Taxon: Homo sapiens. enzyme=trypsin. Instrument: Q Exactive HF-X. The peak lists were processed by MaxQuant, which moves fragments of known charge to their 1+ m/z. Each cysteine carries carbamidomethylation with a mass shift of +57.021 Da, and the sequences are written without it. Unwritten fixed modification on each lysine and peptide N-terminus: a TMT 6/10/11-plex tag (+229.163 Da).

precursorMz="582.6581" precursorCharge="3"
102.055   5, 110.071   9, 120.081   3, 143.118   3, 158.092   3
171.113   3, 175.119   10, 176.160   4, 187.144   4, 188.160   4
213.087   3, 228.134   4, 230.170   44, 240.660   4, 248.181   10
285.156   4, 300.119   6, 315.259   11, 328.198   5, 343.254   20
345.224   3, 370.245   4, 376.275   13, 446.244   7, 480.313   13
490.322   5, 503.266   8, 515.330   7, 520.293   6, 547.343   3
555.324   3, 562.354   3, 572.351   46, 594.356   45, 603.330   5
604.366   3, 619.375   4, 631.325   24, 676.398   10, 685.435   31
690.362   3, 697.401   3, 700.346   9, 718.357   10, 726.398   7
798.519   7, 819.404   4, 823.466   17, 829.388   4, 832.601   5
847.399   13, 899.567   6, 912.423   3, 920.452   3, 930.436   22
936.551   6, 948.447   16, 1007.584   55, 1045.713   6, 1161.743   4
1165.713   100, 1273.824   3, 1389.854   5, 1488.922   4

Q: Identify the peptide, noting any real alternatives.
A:
1) SEGQSETILGGLGLR, very strong, 99%

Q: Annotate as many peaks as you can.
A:
| m/z | ion |
|---|---|
| 175.12 | y1 |
| 345.22 | y3 |
| 515.33 | y5 |
| 572.35 | y6 |
| 685.44 | y7 |
| 798.52 | y8 |
| 899.57 | y9 |
| 446.24 | b2 |
| 503.27 | b3 |
| 631.33 | b4 |
| 718.36 | b5 |
| 847.40 | b6 |
| 948.45 | b7 |
| 158.09 | y1-NH3 |
| 328.20 | y3-NH3 |
| 555.32 | y6-NH3 |
| 700.35 | b5-H2O |
| 829.39 | b6-H2O |
| 930.44 | b7-H2O |
| 603.33 | a4 |
| 690.36 | a5 |
| 819.40 | a6 |
| 920.45 | a7 |
| 228.13 | internal LGG |
| 285.16 | internal GGLG |
| 102.06 | imm E |
| 230.17 | cleaved tag |

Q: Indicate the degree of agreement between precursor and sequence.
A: From the calculated m/z, 582.6580, an error of +0.1 ppm follows.

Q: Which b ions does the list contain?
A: b2, b3, b4, b5, b6 and b7.

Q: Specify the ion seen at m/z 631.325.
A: The peak at m/z 631.325 is b4: the first 4 residues (SEGQ), charge 1+.

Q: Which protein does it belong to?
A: Aldo-keto reductase family 7 member A3 (AKR7A3, O95154), residues 50 to 64.